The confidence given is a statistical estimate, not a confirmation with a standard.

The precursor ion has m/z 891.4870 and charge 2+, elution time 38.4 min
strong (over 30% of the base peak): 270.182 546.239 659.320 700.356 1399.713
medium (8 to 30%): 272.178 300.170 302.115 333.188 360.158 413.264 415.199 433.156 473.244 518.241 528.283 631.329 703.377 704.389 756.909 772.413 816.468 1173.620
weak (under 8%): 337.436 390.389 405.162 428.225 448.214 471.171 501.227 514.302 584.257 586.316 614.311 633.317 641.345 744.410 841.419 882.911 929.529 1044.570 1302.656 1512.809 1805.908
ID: GLVLPEEDLLALADTGR (confidence 0.99)
Modifications: none
Elemental formula: C78H132N20O27
Share of listed intensity explained: 44%
Bond coverage: 10 of 16
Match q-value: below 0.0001
Protein: Uncharacterized protein (MXAN_2365, Q1D9T8)
Species: Myxococcus xanthus
Precursor neutral mass: 1780.959 Da
Order not shown by the fragments: G1-V3, A11-A13, T15-R17
Annotation: b3 (270.182), y3 (333.188), y4 (448.214), internal PEED (471.171), internal PEEDL (584.257), y13(2+) (700.356), y7 (703.377), y14(2+) (756.909), y8 (816.468), y9 (929.529), y10 (1044.570), y11 (1173.620), y12 (1302.656), y13 (1399.713), y14 (1512.809)

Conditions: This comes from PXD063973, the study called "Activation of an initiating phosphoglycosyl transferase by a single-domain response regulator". Sample: Myxococcus xanthus DK 1622. The sample: strain: DK1622 background; material: cells. Proteolysis was carried out with trypsin. Acquisition: HCD on Orbitrap Exploris 480.